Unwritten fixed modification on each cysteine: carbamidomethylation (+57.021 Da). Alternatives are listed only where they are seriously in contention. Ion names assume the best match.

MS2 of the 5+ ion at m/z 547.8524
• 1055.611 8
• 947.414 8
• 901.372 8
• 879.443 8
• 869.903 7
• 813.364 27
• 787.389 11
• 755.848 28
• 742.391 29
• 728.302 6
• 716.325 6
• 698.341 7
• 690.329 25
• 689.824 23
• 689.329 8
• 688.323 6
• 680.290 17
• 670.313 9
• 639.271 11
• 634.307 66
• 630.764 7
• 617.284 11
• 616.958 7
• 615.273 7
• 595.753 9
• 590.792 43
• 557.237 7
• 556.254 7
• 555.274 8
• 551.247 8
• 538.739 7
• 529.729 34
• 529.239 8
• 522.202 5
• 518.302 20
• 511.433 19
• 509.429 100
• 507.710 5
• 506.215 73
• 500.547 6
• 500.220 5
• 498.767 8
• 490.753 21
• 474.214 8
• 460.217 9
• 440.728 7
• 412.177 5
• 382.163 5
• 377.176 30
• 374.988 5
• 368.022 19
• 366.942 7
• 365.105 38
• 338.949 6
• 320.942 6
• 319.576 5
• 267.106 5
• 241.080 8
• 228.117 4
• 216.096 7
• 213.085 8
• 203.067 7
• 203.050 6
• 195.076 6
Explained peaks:
382.163  b7-H2O++
490.753  y8++
518.302  y4
551.247  b5
555.274  y9++
590.792  y10++
634.307  y11++
680.290  b6
689.329  y12-H2O++
689.824  y12-NH3++
690.329  y12-NH3++ M+1
698.341  y12++
742.391  y6
755.848  y13++
869.903  y15++
879.443  y7
Putative peptide: GKDSYETSQLDDQSAETHSHKQSR at M+1, 90%
Modified residues: none
Formula: C110H172N36O46
Monoisotopic mass: 2733.2226 Da
Cleavages seen: 12 of 23
Protein: Osteopontin (SPP1, P10451)
Residues: 221-244
Organism: Homo sapiens

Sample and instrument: The sample under study is from Homo sapiens. Experimental condition: material: urine; method: MStern blot, Q Exactive, 75 min gradient, DDA. The proteins were cleaved with trypsin. Fragmentation technique: HCD.